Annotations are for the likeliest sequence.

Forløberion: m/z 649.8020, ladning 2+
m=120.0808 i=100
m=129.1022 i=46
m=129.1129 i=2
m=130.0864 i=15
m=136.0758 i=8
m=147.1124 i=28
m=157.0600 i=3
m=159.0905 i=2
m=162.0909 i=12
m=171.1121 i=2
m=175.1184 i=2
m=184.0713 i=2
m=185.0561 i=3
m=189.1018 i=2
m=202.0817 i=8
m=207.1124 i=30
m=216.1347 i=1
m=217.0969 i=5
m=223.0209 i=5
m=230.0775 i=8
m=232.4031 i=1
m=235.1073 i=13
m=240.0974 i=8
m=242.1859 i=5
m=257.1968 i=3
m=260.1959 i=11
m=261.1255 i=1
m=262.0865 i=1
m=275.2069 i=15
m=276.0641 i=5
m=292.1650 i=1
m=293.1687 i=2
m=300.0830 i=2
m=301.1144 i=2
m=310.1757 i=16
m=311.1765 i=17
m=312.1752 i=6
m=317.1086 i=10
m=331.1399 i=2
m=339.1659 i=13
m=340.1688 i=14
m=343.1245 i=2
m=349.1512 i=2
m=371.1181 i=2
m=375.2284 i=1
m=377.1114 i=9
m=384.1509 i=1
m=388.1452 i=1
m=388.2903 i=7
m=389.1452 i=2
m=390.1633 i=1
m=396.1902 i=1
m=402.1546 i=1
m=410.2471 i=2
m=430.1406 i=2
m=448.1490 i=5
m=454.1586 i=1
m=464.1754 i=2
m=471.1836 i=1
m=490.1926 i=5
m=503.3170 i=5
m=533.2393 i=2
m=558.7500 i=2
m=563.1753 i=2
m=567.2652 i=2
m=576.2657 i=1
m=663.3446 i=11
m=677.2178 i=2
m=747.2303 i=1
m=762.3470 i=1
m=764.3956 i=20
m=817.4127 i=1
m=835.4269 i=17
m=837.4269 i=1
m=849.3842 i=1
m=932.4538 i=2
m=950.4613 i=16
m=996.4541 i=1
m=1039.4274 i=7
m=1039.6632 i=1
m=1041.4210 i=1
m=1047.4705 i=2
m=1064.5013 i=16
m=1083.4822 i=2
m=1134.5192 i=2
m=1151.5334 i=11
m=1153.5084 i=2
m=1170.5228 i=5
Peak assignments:
m/z 147.11: y1+
m/z 275.21: y2+
m/z 388.29: y3+
m/z 503.32: y4+
m/z 663.34: y5+
m/z 764.40: y6+
m/z 835.43: y7+
m/z 950.46: y8+
m/z 1064.50: y9+
m/z 1151.53: y10+
m/z 576.27: y10++
m/z 235.11: b2+
m/z 349.15: b3+
m/z 464.18: b4+
m/z 129.10: y1-H2O+
m/z 130.09: y1-NH3+
m/z 257.20: y2-H2O+
m/z 932.45: y8-H2O+
m/z 1047.47: y9-NH3+
m/z 567.27: y10-H2O++
m/z 217.10: b2-H2O+
m/z 331.14: b3-H2O+
m/z 207.11: a2+
m/z 184.07: int(SN-H2O)
m/z 202.08: int(SN)
m/z 230.08: int(ND)
m/z 242.19: int(IK)
m/z 262.09: int(TC[+57.0215])
m/z 276.06: int(C[+57.0215]D)
m/z 301.11: int(NDA)
m/z 317.11: int(SND)
m/z 377.11: int(TC[+57.0215]D)
m/z 388.15: int(SNDA)
m/z 389.15: int(C[+57.0215]DI)
m/z 448.15: int(DATC[+57.0215])
m/z 490.19: int(TC[+57.0215]DI)
m/z 120.08: Imm-F
Top hit: FSNDATC[+57.0215]DIKK (99%)
Molecular formula: C54H87N15O20S | Theoretical neutral mass: 1297.5973 Da | Precursor error: -6.0 ppm | Protein: Pyruvate dehydrogenase E1 component subunit alpha, testis-specific form, mitochondrial (Pdha2, P35487) | Taxon: Mus musculus | Neutral mass: 1297.589 Da | Residues the ladder does not order: none

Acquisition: The sample was prepared from Mus musculus. Sample conditions: material: male germ cells; time: round spermatids; fraction: fraction 1. The digestion used trypsin. The measurements used Q Exactive HF as the mass spectrometer and HCD for fragmentation.